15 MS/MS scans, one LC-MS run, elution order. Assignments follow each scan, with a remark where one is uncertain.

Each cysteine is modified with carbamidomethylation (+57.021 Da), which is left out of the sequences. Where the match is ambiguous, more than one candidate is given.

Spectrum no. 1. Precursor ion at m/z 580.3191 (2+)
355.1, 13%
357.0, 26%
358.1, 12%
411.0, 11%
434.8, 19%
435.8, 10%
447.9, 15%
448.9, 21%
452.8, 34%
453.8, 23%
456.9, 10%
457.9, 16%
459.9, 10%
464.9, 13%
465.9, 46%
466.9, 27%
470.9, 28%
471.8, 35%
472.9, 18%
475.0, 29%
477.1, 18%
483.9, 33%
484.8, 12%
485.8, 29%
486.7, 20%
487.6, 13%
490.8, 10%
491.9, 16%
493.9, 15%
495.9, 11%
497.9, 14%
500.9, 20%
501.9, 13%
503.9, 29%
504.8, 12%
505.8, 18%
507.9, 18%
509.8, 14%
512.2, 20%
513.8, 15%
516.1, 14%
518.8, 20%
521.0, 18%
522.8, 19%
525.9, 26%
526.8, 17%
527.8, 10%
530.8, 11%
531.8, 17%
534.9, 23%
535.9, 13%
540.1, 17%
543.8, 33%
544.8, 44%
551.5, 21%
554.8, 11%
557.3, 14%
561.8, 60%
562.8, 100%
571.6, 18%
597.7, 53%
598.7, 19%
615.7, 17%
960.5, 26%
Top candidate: not identified
Measured neutral mass: 1158.624 Da

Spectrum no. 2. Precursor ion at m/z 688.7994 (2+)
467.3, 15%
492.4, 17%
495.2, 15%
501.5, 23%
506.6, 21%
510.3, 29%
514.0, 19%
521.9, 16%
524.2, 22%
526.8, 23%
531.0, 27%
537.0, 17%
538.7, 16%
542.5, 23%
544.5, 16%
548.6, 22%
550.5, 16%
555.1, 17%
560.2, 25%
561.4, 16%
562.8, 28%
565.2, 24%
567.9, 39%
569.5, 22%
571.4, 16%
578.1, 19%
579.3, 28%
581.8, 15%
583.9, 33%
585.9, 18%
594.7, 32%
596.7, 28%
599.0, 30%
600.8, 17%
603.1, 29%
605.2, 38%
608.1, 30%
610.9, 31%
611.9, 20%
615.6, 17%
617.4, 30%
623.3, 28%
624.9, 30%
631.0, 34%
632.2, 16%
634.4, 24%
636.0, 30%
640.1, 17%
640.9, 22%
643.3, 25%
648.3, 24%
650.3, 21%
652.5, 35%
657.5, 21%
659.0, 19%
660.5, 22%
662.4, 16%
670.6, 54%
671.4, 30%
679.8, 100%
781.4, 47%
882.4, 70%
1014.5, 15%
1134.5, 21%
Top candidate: LEDHTTSDDSTR (85%)
Monoisotopic mass: 1375.5852 Da | Measured neutral mass: 1375.584 Da
Peak identities:
| m/z | ion |
|---|---|
| 781.4 | y7 |
| 882.4 | y8 |
| 510.3 | y9^2 |
| 1134.5 | y10 |
| 567.9 | y10^2 |
| 495.2 | b4 |
| 1014.5 | b9 |
| 467.3 | a4 |
| 679.8 | prec-H2O^2 |

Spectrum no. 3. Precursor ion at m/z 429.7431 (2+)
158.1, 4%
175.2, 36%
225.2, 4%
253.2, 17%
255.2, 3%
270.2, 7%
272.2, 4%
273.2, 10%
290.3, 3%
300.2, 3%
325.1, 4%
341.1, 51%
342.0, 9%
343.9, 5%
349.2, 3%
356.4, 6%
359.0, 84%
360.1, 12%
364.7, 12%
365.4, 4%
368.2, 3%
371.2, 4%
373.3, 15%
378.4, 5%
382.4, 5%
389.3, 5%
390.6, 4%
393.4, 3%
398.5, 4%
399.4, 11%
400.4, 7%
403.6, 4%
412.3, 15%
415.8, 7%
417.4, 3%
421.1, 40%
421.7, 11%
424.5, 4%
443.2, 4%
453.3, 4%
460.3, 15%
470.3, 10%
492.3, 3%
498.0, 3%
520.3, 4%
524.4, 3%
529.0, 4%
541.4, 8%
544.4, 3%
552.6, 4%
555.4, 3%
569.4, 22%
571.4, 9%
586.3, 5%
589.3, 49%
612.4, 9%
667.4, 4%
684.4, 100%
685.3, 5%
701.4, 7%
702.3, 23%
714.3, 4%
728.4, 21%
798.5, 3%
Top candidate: LREAVDR (98%)
Monoisotopic mass: 857.4719 Da | Measured neutral mass: 857.472 Da
Peak identities:
| m/z | ion |
|---|---|
| 175.2 | y1 |
| 290.3 | y2 |
| 389.3 | y3 |
| 460.3 | y4 |
| 589.3 | y5 |
| 373.3 | y6^2 |
| 270.2 | b2 |
| 399.4 | b3 |
| 470.3 | b4 |
| 569.4 | b5 |
| 684.4 | b6 |
| 272.2 | y2-H2O |
| 273.2 | y2-NH3 |
| 443.2 | y4-NH3 |
| 571.4 | y5-H2O |
| 728.4 | y6-NH3 |
| 253.2 | b2-NH3 |
| 453.3 | b4-NH3 |
| 667.4 | b6-NH3 |
| 541.4 | a5 |
| 421.1 | prec-H2O^2 |
| 685.3 | b6 isotope |

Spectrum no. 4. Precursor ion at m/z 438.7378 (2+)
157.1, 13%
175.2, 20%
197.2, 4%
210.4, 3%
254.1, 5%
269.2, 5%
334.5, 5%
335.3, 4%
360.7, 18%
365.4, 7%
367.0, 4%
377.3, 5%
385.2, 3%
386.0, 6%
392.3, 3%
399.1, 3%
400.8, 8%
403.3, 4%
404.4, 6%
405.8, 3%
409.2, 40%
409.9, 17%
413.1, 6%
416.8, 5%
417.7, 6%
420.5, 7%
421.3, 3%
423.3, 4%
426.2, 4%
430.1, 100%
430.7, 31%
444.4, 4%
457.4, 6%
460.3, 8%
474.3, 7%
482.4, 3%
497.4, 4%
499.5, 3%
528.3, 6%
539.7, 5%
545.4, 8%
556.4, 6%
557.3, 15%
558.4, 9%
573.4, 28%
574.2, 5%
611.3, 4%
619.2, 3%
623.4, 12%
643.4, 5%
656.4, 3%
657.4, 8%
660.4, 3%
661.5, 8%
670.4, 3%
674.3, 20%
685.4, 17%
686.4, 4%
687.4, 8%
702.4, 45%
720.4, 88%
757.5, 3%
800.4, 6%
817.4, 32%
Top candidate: RPYGVER (95%)
Monoisotopic mass: 875.4613 Da | Measured neutral mass: 875.461 Da
Peak identities:
| m/z | ion |
|---|---|
| 175.2 | y1 |
| 403.3 | y3 |
| 460.3 | y4 |
| 623.4 | y5 |
| 720.4 | y6 |
| 360.7 | y6^2 |
| 254.1 | b2 |
| 474.3 | b4 |
| 573.4 | b5 |
| 702.4 | b6 |
| 157.1 | y1-H2O |
| 685.4 | b6-NH3 |
| 430.1 | prec-H2O^2 |
| 574.2 | b5 isotope |
| 686.4 | b6-NH3 isotope |

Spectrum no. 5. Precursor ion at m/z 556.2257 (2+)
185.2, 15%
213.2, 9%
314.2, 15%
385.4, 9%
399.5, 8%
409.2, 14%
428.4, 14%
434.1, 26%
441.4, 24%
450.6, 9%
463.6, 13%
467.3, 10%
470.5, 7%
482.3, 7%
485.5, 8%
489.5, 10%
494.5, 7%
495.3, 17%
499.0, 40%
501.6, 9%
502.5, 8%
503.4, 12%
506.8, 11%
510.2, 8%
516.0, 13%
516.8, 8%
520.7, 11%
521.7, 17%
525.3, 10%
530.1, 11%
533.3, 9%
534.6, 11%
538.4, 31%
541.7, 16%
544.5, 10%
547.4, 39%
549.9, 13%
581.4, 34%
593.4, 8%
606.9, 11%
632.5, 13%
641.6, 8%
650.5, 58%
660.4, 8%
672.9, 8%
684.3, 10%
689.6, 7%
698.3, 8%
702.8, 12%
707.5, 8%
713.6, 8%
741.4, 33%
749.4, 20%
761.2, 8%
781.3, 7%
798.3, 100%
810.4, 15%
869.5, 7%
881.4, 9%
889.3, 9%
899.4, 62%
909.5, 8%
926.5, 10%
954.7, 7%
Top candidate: DPTGCGDAYR (80%)
Measured neutral mass: 1110.437 Da
Peak identities:
| m/z | ion |
|---|---|
| 409.2 | y3 |
| 581.4 | y5 |
| 741.4 | y6 |
| 798.3 | y7 |
| 899.4 | y8 |
| 499.0 | y9^2 |
| 213.2 | b2 |
| 314.2 | b3 |
| 781.3 | y7-NH3 |
| 881.4 | y8-H2O |
| 185.2 | a2 |
| 547.4 | prec-H2O^2 |

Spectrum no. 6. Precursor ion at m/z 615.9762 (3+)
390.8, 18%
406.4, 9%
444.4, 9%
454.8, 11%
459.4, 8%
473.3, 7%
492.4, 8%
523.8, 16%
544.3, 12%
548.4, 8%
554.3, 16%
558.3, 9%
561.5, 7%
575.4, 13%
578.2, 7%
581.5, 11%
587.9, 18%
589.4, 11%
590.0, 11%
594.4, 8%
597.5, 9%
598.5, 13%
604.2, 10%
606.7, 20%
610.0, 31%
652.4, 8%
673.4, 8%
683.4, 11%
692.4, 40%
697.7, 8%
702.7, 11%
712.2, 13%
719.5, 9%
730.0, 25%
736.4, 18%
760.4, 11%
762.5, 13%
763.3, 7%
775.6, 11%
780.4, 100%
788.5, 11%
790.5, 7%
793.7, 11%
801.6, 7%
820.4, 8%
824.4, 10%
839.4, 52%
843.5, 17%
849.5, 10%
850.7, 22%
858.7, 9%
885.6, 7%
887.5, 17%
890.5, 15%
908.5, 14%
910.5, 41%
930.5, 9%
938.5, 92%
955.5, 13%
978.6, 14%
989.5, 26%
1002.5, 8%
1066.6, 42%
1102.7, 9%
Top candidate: YREQDFVKPASTYNK (95%)
Monoisotopic mass: 1844.9057 Da | Measured neutral mass: 1844.907 Da
Peak identities:
| m/z | ion |
|---|---|
| 683.4 | y6 |
| 780.4 | y7 |
| 390.8 | y7^2 |
| 908.5 | y8 |
| 454.8 | y8^2 |
| 692.4 | b5 |
| 839.4 | b6 |
| 938.5 | b7 |
| 1066.6 | b8 |
| 712.2 | b12^2 |
| 793.7 | b13^2 |
| 850.7 | b14^2 |
| 652.4 | b11-H2O^2 |
| 610.0 | prec-H2O^3 |

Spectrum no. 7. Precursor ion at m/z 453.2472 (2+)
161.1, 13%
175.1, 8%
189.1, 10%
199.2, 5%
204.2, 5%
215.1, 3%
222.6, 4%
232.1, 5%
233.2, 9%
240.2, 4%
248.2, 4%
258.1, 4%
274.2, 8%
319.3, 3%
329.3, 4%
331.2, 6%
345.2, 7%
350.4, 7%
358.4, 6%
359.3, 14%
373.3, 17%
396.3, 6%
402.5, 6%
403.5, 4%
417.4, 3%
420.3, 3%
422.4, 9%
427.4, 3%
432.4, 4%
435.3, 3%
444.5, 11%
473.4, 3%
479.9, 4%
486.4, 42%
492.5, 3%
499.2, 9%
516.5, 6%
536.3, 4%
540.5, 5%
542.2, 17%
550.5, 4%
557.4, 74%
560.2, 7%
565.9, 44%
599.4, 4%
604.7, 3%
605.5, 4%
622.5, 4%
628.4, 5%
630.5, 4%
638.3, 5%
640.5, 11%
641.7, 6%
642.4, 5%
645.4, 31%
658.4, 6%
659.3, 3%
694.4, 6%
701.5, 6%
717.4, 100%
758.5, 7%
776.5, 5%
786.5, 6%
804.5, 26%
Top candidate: TSCALVVR (99%)
Monoisotopic mass: 904.4800 Da | Measured neutral mass: 904.480 Da
Peak identities:
| m/z | ion |
|---|---|
| 175.1 | y1 |
| 274.2 | y2 |
| 373.3 | y3 |
| 486.4 | y4 |
| 557.4 | y5 |
| 717.4 | y6 |
| 359.3 | y6^2 |
| 804.5 | y7 |
| 189.1 | b2 |
| 420.3 | b4 |
| 786.5 | y7-H2O |
| 331.2 | b3-H2O |
| 161.1 | a2 |
| 444.5 | prec-H2O^2 |

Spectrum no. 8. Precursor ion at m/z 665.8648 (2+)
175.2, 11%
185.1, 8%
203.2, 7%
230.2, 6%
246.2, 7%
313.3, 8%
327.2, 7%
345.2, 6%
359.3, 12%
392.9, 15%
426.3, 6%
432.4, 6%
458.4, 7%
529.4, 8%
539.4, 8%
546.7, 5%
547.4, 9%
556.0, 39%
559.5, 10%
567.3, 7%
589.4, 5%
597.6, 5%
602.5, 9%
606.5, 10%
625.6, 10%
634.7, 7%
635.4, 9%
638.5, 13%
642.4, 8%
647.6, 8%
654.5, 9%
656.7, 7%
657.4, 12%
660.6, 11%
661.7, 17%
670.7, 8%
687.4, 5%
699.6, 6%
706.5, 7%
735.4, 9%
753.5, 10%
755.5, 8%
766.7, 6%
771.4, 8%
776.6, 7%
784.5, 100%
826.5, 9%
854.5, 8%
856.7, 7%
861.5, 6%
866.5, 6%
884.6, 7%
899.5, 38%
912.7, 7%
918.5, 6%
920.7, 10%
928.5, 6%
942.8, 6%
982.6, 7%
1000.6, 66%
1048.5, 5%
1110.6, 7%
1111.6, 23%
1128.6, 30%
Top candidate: TTQTDPQTVLVK (99%)
Monoisotopic mass: 1329.7140 Da | Measured neutral mass: 1329.715 Da
Peak identities:
| m/z | ion |
|---|---|
| 246.2 | y2 |
| 359.3 | y3 |
| 458.4 | y4 |
| 559.5 | y5 |
| 687.4 | y6 |
| 784.5 | y7 |
| 392.9 | y7^2 |
| 899.5 | y8 |
| 1000.6 | y9 |
| 1128.6 | y10 |
| 203.2 | b2 |
| 432.4 | b4 |
| 547.4 | b5 |
| 982.6 | y9-H2O |
| 1110.6 | y10-H2O |
| 1111.6 | y10-NH3 |
| 556.0 | y10-H2O^2 |
| 606.5 | y11-H2O^2 |
| 185.1 | b2-H2O |
| 313.3 | b3-H2O |
| 529.4 | b5-H2O |
| 175.2 | a2 |

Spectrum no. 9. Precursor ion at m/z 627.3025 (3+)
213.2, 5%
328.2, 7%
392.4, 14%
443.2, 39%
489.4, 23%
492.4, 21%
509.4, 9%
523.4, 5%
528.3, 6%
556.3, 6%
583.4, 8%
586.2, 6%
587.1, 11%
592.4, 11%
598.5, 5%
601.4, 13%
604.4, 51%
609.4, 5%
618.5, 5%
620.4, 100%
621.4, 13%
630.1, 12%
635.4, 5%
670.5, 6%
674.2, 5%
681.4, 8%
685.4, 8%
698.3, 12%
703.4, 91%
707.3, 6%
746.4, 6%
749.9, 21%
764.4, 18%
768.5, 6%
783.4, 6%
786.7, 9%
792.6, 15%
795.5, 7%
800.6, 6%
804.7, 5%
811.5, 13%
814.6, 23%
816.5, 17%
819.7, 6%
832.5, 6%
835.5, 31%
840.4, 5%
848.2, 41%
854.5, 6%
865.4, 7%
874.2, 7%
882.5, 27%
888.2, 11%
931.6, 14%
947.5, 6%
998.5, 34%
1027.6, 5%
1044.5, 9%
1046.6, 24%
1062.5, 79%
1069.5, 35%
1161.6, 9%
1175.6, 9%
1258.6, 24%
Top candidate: NAGSRDPIAYAERPEFS (99%)
Monoisotopic mass: 1878.8860 Da | Measured neutral mass: 1878.886 Da
Peak identities:
| m/z | ion |
|---|---|
| 635.4 | y5 |
| 764.4 | y6 |
| 835.5 | y7 |
| 998.5 | y8 |
| 1069.5 | y9 |
| 819.7 | y14^2 |
| 848.2 | y15^2 |
| 601.4 | b6 |
| 698.3 | b7 |
| 811.5 | b8 |
| 882.5 | b9 |
| 523.4 | b10^2 |
| 749.9 | b14^2 |
| 814.6 | b15^2 |
| 888.2 | b16^2 |
| 746.4 | y6-H2O |
| 681.4 | b7-NH3 |
| 865.4 | b9-NH3 |
| 1027.6 | b10-H2O |

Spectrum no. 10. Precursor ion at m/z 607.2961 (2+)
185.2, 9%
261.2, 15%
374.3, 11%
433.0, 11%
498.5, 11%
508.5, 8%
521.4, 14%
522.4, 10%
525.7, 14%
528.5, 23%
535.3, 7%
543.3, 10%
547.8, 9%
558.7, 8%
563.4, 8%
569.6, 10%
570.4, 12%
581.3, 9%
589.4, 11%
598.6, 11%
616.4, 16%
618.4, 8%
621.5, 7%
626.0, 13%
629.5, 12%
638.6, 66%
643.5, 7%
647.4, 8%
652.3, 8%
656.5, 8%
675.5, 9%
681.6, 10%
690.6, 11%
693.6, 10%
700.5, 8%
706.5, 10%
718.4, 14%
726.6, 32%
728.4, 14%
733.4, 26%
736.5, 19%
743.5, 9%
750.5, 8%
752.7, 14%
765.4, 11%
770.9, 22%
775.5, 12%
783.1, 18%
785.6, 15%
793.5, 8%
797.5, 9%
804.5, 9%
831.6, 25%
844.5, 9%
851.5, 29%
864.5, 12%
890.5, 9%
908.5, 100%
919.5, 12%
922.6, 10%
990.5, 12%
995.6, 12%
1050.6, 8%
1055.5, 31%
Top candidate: ASFGDQSFLGGK (95%)
Monoisotopic mass: 1212.5775 Da | Measured neutral mass: 1212.578 Da
Peak identities:
| m/z | ion |
|---|---|
| 261.2 | y3 |
| 374.3 | y4 |
| 521.4 | y5 |
| 736.5 | y7 |
| 851.5 | y8 |
| 908.5 | y9 |
| 1055.5 | y10 |
| 528.5 | y10^2 |
| 718.4 | y7-H2O |
| 890.5 | y9-H2O |
| 589.4 | b6-NH3 |
| 1050.6 | b11-NH3 |
| 598.6 | prec-H2O^2 |

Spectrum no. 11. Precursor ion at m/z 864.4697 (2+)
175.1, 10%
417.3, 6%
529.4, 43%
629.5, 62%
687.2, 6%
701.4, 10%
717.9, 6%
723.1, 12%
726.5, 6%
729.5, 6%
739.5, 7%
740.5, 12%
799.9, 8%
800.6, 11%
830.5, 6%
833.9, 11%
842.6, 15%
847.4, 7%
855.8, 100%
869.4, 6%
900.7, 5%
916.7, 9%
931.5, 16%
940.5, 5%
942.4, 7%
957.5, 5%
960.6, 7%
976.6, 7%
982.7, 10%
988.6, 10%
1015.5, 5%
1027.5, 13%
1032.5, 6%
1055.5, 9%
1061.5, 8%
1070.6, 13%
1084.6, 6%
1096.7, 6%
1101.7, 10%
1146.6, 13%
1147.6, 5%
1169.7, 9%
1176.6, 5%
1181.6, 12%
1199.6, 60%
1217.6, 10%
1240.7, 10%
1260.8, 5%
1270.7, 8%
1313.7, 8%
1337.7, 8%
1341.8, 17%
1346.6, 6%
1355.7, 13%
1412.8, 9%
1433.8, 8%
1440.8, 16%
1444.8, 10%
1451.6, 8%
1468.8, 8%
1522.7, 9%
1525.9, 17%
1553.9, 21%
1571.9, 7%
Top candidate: EILDAVRTEGDAAVLR (99%)
Monoisotopic mass: 1726.9214 Da | Measured neutral mass: 1726.925 Da
Peak identities:
| m/z | ion |
|---|---|
| 175.1 | y1 |
| 529.4 | y5 |
| 701.4 | y7 |
| 830.5 | y8 |
| 931.5 | y9 |
| 629.5 | y12^2 |
| 1027.5 | b9 |
| 1084.6 | b10 |
| 1199.6 | b11 |
| 1270.7 | b12 |
| 1341.8 | b13 |
| 1440.8 | b14 |
| 1553.9 | b15 |
| 1070.6 | y10-NH3 |
| 1169.7 | y11-NH3 |
| 1240.7 | y12-NH3 |
| 1355.7 | y13-NH3 |
| 1468.8 | y14-NH3 |
| 1181.6 | b11-H2O |
| 1313.7 | a13 |
| 1412.8 | a14 |
| 1525.9 | a15 |
| 855.8 | prec-H2O^2 |

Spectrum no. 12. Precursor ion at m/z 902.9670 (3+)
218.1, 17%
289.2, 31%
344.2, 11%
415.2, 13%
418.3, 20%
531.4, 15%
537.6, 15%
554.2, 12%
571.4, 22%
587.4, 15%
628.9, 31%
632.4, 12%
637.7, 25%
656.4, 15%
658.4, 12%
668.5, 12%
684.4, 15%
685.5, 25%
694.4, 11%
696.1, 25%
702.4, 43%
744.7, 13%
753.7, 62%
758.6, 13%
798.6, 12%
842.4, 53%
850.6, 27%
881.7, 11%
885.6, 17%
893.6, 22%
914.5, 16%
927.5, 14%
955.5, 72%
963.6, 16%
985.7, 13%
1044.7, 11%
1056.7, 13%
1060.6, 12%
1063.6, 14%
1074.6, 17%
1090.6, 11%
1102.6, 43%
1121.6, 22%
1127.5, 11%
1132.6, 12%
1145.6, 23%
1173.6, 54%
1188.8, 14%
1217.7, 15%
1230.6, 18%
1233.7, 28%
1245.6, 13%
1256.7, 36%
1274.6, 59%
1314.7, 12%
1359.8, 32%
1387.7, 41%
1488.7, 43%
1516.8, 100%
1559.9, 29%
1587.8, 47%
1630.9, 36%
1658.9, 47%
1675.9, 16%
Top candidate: no confident match
Measured neutral mass: 2705.879 Da

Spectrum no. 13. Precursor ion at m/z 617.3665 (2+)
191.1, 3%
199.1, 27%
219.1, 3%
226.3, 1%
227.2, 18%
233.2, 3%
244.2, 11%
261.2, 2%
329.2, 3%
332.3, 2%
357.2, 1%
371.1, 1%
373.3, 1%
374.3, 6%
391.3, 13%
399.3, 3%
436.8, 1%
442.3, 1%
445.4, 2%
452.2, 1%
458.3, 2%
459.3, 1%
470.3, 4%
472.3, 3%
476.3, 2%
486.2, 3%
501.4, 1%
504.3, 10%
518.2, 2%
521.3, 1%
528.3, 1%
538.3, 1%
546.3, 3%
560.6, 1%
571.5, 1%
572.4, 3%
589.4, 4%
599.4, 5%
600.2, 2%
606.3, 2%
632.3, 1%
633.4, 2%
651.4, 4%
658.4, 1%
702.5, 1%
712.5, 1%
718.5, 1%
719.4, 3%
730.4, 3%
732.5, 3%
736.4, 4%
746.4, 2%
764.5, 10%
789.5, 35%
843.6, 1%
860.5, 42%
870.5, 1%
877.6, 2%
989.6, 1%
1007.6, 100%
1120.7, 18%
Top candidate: LLM(ox)AAISKDKK (85%)
Monoisotopic mass: 1232.7162 Da | Measured neutral mass: 1232.718 Da
Peak identities:
| m/z | ion |
|---|---|
| 518.2 | y4 |
| 789.5 | y7 |
| 860.5 | y8 |
| 1007.6 | y9 |
| 504.3 | y9^2 |
| 1120.7 | y10 |
| 227.2 | b2 |
| 374.3 | b3 |
| 199.1 | a2 |

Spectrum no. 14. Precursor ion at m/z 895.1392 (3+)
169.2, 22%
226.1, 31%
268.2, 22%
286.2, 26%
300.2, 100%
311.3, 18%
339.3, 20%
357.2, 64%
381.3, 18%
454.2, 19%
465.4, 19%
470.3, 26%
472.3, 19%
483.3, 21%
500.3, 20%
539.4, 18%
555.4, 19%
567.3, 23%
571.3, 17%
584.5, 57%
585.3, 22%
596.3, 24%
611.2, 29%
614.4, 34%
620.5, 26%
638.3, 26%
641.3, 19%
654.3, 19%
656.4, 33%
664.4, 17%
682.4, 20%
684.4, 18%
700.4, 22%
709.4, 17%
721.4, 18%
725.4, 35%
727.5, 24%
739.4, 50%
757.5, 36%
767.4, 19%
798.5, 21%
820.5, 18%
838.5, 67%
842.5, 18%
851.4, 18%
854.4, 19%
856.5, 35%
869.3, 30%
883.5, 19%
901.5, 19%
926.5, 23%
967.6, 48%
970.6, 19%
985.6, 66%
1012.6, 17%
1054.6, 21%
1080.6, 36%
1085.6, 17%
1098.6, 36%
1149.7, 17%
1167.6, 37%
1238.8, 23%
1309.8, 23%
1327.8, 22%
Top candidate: LATLGEATVELSAAIDNSEALGSLGPAI (99%)
Monoisotopic mass: 2682.3964 Da | Measured neutral mass: 2682.396 Da
Peak identities:
| m/z | ion |
|---|---|
| 300.2 | y3 |
| 357.2 | y4 |
| 470.3 | y5 |
| 614.4 | y7 |
| 727.5 | y8 |
| 798.5 | y9 |
| 286.2 | b3 |
| 656.4 | b7 |
| 757.5 | b8 |
| 856.5 | b9 |
| 985.6 | b10 |
| 1098.6 | b11 |
| 1327.8 | b14 |
| 664.4 | b14^2 |
| 721.4 | b15^2 |
| 339.3 | y4-H2O |
| 539.4 | y6-H2O |
| 596.3 | y7-H2O |
| 268.2 | b3-H2O |
| 381.3 | b4-H2O |
| 567.3 | b6-H2O |
| 638.3 | b7-H2O |
| 739.4 | b8-H2O |
| 838.5 | b9-H2O |
| 967.6 | b10-H2O |
| 1080.6 | b11-H2O |
| 1167.6 | b12-H2O |

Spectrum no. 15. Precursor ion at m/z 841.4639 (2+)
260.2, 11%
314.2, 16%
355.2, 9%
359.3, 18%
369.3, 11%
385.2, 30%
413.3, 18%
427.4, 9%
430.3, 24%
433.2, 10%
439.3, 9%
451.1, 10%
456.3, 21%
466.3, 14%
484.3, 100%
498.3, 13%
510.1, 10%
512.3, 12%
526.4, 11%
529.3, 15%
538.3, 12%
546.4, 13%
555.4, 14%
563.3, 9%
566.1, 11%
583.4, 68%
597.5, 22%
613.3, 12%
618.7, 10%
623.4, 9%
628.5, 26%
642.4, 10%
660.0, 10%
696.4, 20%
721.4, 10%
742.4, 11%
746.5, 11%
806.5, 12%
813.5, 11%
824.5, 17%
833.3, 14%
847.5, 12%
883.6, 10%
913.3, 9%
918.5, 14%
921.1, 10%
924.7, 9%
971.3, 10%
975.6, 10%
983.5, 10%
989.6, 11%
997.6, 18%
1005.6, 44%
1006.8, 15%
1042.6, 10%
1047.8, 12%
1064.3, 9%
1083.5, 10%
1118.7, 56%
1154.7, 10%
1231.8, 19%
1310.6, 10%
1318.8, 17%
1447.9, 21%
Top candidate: SM(ox)ESIISAIIYIVAR (85%)
Monoisotopic mass: 1680.9120 Da | Measured neutral mass: 1680.913 Da
Peak identities:
| m/z | ion |
|---|---|
| 847.5 | y7 |
| 918.5 | y8 |
| 1005.6 | y9 |
| 1118.7 | y10 |
| 1231.8 | y11 |
| 1318.8 | y12 |
| 660.0 | y12^2 |
| 1447.9 | y13 |
| 451.1 | b4 |
| 433.2 | b4-H2O |
| 1006.8 | y9 isotope |

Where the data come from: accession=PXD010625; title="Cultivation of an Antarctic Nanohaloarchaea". Experimental condition: run type: fraction series; organism: Candidatus Nanohaloarchaeum antarcticus with Halorubrum lacusprofundi (enrichment co-culture); material: cells (whole cell protein extract); extract: SDS-PAGE gel slice, in-gel trypsin digest; fraction: gel slice below 52 kDa. The proteins underwent trypsin digestion. What were the spectra measured on? Orbitrap Fusion Lumos. MS2 resolution: low (0.5 m/z tolerance).